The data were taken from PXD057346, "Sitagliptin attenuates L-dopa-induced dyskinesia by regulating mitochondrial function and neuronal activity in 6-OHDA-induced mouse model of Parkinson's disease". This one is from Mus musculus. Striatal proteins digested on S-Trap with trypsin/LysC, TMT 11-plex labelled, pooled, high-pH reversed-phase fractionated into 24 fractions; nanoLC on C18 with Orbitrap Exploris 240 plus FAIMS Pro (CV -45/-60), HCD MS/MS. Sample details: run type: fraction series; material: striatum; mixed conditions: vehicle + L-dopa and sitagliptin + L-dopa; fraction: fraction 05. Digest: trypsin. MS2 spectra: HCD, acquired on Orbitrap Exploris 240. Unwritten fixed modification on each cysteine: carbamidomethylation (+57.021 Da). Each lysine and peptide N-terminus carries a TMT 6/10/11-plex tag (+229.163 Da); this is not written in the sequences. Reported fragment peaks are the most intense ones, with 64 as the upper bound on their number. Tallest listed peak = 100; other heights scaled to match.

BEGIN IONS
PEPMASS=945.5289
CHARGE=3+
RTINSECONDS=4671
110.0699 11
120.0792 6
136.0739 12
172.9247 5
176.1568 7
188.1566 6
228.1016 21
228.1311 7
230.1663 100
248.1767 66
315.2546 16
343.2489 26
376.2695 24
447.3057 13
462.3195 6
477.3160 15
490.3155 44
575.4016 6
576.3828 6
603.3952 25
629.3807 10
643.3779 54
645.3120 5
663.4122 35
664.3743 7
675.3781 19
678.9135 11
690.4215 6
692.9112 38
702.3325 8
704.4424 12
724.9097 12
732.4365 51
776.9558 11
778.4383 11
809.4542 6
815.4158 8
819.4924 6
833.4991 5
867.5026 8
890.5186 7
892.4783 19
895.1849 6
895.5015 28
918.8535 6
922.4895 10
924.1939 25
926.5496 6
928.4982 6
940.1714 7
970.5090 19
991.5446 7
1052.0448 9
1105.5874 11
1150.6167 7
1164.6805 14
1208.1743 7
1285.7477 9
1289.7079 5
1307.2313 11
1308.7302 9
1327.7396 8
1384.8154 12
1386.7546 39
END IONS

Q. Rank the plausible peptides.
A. M(+15.99)MSNGILKVPAINVNDSVTK
Probability: 85%
Not ruled out: MM(+15.99)SNGILKVPAINVNDSVTK, probability 15%

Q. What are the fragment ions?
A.
tag ion	230.17
y1	376.27
y2	477.32
y3	576.38
b4-CH4SO	645.31
y4	663.41
b8++	675.38
b5-CH4SO	702.33
b9++	724.91
y5	778.44
b6-CH4SO	815.42
y6	892.48
prec-CH4SO+++	924.19
b7-CH4SO	928.50
y7	991.54
y8	1105.59
b8-CH4SO	1285.75
y10	1289.71
b9-CH4SO	1384.82
y11	1386.75